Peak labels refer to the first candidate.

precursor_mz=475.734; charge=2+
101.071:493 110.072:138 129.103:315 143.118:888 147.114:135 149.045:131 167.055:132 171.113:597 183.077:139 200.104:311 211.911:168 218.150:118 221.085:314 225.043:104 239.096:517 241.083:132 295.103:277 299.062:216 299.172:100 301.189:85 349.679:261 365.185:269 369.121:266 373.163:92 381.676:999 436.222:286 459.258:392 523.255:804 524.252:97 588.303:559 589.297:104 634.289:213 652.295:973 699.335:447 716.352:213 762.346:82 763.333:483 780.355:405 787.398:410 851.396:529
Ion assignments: 101.071 = imm. Q | 129.103 = y1-H2O | 143.118 = a2 | 147.114 = y1 | 171.113 = b2 | 200.104 = int. AQ | 218.150 = y2 | 299.172 = b3 | 301.189 = y3-CH4SO | 365.185 = y3 | 381.676 = y7-H2O 2+ | 436.222 = y4 | 459.258 = y5-CH4SO | 523.255 = y5 | 588.303 = y6-CH4SO | 634.289 = y6-H2O | 652.295 = y6 | 762.346 = y7-H2O | 763.333 = y7-NH3 | 780.355 = y7 | 787.398 = y8-CH4SO | 851.396 = y8
Proposed peptide: VAQESAM[Oxidation]AK
Reliability: secure, 99%
Elemental formula: C38H67N11O15S | Share of listed intensity explained: 72% | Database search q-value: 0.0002 | Protein match: Acyl-CoA dehydrogenase, short-chain specific (acdB, Q188I5) | Position in protein: 310-318 | Measured neutral mass: 949.453 Da | Order not shown by the fragments: none

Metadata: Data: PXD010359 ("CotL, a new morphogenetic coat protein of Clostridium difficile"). Organism: Clostridioides difficile 630. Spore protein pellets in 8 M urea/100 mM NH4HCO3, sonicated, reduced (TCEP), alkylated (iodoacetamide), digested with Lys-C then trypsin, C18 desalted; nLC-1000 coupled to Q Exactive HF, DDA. Recorded for this sample: strain: 630; material: spores; extract: total spore proteins, urea 8 M. Enzyme used for proteolysis: trypsin. MS/MS on Q Exactive HF, fragmentation by HCD.